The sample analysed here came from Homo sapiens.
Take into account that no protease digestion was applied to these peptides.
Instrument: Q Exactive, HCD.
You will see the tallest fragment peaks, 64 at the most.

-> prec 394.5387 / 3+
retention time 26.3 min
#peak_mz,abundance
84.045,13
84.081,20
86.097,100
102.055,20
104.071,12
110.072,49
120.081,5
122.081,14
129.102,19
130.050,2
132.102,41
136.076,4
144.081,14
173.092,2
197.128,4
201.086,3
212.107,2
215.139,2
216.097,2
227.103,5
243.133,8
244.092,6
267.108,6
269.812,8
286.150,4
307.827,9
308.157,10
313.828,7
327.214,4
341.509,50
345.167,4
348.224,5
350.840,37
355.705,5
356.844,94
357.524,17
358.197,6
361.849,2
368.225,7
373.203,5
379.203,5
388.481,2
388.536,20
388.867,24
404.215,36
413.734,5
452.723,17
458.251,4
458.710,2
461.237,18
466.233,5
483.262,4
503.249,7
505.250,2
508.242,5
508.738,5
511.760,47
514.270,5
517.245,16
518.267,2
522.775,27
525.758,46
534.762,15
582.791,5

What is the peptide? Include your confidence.
#1 HERIRDNEL | 99%

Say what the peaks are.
[(84.045, "immonium E-H2O"), (86.097, "immonium L/I"), (102.055, "immonium E"), (110.072, "immonium H"), (132.102, "y1"), (212.107, "b3++"), (216.097, "internal NE-CO"), (243.133, "y2-H2O"), (244.092, "internal NE"), (267.108, "b2"), (286.150, "internal ER"), (388.536, "precursor-H2O+++"), (388.867, "precursor-NH3+++"), (404.215, "b6++"), (452.723, "b7-NH3++"), (458.251, "y7++"), (461.237, "b7++"), (517.245, "b8-NH3++"), (522.775, "y8++"), (525.758, "b8++")]

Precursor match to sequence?
The computed m/z is 394.5389; the error is therefore -0.5 ppm.